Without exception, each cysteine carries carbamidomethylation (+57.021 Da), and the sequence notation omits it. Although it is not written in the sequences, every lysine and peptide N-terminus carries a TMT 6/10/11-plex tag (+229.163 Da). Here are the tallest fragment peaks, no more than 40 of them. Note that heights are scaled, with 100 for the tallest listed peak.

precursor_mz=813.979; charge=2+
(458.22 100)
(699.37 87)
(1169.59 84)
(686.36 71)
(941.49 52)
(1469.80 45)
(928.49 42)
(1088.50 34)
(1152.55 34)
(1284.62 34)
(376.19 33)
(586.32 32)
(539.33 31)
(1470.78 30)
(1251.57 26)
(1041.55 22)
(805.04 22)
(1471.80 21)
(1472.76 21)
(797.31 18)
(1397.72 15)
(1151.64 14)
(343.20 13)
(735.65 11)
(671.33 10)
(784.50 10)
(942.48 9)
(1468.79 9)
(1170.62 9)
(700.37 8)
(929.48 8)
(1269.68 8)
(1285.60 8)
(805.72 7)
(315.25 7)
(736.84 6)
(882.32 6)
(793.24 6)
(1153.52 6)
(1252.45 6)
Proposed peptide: LDQLIEFYK - secure, 99%
Modifications: only the fixed ones
Calculated mass: 1625.9434 Da
Share of listed intensity explained: 82%
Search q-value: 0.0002
Precursor neutral mass: 1625.943 Da
Peak annotations:
315.25 → a1
343.20 → b1
376.19 → y1
458.22 → b2
539.33 → y2
586.32 → b3
671.33 → a4
686.36 → y3
699.37 → b4
700.37 → b4 M+1
784.50 → a5
797.31 → y4-H2O
805.04 → prec-H2O++
805.72 → prec-NH3++
928.49 → y5
929.48 → y5 M+1
941.49 → b6
942.48 → b6 M+1
1041.55 → y6
1088.50 → b7
1151.64 → y7-H2O
1152.55 → y7-NH3
1153.52 → y7-NH3 M+1
1169.59 → y7
1170.62 → y7 M+1
1251.57 → b8
1252.45 → b8 M+1
1284.62 → y8
1285.60 → y8 M+1

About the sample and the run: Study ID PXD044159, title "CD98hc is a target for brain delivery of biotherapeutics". Sampled organism(s): Homo sapiens. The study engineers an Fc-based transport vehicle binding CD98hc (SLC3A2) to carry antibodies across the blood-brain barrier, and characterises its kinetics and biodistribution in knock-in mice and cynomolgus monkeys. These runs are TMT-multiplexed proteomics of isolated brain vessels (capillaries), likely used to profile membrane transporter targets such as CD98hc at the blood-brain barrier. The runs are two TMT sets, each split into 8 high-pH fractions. The digestion used trypsin. Spectra from Orbitrap Fusion, fragmentation method CID. Fragments were measured at unit resolution, so match them within 0.5 m/z.